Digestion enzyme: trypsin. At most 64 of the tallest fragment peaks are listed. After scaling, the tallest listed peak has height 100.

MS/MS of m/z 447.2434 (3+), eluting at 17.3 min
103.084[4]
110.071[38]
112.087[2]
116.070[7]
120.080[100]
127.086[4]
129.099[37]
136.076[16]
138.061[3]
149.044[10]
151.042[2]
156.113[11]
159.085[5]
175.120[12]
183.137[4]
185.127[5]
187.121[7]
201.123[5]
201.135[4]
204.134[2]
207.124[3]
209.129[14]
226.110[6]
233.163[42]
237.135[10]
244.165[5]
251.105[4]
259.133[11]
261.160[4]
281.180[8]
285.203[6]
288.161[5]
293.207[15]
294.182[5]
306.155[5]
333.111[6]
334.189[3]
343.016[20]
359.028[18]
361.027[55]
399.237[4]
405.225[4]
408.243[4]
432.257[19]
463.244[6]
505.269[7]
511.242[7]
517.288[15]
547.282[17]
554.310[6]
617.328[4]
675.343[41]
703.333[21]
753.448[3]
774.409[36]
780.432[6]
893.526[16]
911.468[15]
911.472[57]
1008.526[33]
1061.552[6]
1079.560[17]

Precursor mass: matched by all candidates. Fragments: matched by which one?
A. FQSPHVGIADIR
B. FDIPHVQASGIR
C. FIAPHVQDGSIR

FIAPHVQDGSIR, choice C. Compare the matched b and y ions: 2 for A, 2 for B and 9 for C.

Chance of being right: 99%
Interpreted peaks: 175.120 y1 | 432.257 y4 | 547.282 y5 | 675.343 y6 | 774.409 y7 | 911.468 y8 | 1008.526 y9 | 1079.560 y10 | 261.160 b2 | 1061.552 y10-18 | 233.163 a2 | 185.127 internal IA | 201.123 internal SI | 237.135 internal HV | 306.155 internal APH | 334.189 internal PHV | 405.225 internal APHV | 110.071 imm. H | 112.087 imm. R-17 | 120.080 imm. F